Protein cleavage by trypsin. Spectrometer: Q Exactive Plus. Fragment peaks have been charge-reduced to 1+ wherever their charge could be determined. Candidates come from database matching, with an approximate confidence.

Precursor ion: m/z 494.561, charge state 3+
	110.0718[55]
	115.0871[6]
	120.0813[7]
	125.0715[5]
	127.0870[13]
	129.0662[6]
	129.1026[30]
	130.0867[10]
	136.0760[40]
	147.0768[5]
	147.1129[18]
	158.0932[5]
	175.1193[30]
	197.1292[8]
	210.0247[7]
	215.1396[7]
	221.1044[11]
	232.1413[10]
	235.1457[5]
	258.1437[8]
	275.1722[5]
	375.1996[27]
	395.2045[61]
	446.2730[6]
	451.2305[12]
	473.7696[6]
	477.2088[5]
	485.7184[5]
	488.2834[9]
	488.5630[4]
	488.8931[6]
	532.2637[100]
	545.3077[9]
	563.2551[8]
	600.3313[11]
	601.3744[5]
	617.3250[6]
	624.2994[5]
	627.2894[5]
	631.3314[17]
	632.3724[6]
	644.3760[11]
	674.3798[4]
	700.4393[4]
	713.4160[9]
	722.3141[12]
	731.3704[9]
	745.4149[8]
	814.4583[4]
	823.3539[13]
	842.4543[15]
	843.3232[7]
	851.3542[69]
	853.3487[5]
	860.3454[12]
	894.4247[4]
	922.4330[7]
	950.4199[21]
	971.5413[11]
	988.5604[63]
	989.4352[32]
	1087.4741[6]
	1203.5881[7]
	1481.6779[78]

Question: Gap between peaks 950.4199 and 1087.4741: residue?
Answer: Delta = 137.0542; match: histidine (H) (residue mass 137.0589).

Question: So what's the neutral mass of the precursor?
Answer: 1480.661 Da, the result of (m/z minus 1.00728) times 3.

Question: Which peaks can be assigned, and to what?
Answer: y4 = 532.2637 | p = 1481.6779 | b7 = 851.3542 | y3 = 395.2045 | Imm-H = 110.0718 | Imm-Y = 136.0760 | y1 = 175.1193 | b8 = 950.4199 | y5 = 631.3314 | a7 = 823.3539 | b6 = 722.3141 | y2 = 232.1413 | a8 = 922.4330 | y10 = 1203.5881 | p-17(3+) = 488.8931 | b9 = 1087.4741 | y1-17 = 158.0932 | p-18(3+) = 488.5630

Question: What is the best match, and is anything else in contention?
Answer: YDRETGEVHYGR
Conf.: highly likely
Runners-up: none close

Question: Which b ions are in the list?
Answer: b6, b7, b8 and b9.

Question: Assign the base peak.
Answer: Peak m/z 532.2637 -> y4: the last 4 residues (HYGR), charge 1+.

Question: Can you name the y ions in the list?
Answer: y1, y2, y3, y4, y5 and y10.

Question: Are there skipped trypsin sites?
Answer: Missed cleavage count: 1; located after R3.